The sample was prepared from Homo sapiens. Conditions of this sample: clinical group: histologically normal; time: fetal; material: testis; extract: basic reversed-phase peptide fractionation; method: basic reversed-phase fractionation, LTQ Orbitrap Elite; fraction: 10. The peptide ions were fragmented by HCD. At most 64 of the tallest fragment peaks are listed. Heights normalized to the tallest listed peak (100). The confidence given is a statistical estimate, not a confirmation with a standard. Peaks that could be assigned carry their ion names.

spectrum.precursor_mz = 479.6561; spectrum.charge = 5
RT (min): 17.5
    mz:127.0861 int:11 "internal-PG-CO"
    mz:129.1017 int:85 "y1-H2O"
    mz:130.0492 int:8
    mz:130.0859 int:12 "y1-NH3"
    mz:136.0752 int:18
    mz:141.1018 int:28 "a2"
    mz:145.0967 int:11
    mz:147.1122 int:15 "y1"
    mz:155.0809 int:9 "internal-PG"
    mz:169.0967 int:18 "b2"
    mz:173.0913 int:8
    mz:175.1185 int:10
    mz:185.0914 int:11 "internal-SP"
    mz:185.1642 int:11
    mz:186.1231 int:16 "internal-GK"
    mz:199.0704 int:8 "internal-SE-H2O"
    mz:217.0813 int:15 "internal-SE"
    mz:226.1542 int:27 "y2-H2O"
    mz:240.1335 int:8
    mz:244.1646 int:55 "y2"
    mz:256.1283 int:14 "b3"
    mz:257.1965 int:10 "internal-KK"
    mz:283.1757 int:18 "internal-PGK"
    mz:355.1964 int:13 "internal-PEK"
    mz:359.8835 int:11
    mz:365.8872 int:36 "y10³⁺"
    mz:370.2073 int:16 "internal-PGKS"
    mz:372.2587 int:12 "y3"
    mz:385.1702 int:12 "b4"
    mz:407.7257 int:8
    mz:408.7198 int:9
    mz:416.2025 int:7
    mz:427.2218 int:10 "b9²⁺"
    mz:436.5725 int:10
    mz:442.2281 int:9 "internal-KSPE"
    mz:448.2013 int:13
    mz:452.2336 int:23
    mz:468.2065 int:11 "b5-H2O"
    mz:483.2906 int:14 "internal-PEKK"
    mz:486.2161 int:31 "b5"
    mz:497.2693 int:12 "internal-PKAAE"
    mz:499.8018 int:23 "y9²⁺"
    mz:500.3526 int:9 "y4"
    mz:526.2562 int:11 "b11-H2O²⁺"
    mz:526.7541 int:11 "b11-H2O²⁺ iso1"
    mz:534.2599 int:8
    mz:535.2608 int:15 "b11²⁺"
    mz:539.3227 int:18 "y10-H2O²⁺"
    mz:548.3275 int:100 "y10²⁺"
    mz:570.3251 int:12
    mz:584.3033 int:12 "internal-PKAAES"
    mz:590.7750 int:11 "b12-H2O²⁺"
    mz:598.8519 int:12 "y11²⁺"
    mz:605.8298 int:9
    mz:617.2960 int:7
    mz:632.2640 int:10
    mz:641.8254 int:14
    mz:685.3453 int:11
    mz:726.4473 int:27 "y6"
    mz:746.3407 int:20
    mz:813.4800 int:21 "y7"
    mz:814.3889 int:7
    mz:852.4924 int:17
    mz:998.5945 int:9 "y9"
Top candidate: PASETPKAAESETPGKSPEKKPK - 0.99
Formula: C103H172N28O37; Backbone bonds with an ion: 15 of 22; Measured neutral mass: 2393.244 Da; Order not shown by the fragments: P1-A2, P6-A9, E10-S11, G15-K16, P18-E19